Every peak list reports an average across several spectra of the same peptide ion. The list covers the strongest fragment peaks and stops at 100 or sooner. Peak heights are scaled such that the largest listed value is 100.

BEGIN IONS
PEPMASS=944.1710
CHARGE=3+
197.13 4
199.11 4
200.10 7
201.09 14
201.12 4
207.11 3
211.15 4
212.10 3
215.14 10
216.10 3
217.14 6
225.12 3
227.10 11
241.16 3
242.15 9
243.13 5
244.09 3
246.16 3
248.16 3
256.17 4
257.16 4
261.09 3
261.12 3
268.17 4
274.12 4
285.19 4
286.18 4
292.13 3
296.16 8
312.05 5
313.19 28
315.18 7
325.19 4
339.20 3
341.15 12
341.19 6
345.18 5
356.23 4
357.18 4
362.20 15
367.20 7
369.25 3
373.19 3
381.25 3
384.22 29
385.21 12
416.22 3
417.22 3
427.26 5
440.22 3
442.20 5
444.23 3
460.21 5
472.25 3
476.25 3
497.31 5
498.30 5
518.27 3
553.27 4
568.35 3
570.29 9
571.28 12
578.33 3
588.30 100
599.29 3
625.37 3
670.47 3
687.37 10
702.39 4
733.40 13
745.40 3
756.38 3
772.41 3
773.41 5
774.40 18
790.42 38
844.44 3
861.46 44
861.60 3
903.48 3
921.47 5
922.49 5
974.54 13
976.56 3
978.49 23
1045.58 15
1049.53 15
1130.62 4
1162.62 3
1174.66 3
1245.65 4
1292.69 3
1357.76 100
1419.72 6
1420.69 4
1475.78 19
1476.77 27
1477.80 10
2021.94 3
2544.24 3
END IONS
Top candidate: GALN[+0.9840]AAIVGQPAYKIAELAGFSVPENTK
Estimated confidence: fairly confident, 90%
Formula: C128H204N32O40
Theoretical neutral mass: 2829.4913 Da
Intensity explained: 38%
Source protein: Bifunctional aldehyde-alcohol dehydrogenase AdhE (adhE, P0A9Q7)
Position in protein: 290-317
What each peak is:
mz,ion
242.15,b3
248.16,y2
256.17,internal AAI
274.12,internal GFS-18
292.13,internal GFS
341.15,internal PEN
345.18,y3-17
357.18,b4
362.20,y3
385.21,internal AELA
427.26,internal IAEL
440.22,internal VPEN
442.20,internal PENT
460.21,internal QPAY
570.29,y5-18
571.28,y5-17
588.30,y5
687.37,y6
756.38,y7-18
774.40,y7
921.47,y8
922.49,y8 isotope
978.49,y9
1049.53,y10
1162.62,y11
1475.78,y14
1476.77,y14 isotope

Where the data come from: The origin of the sample is Escherichia coli. Fragmentation method: HCD.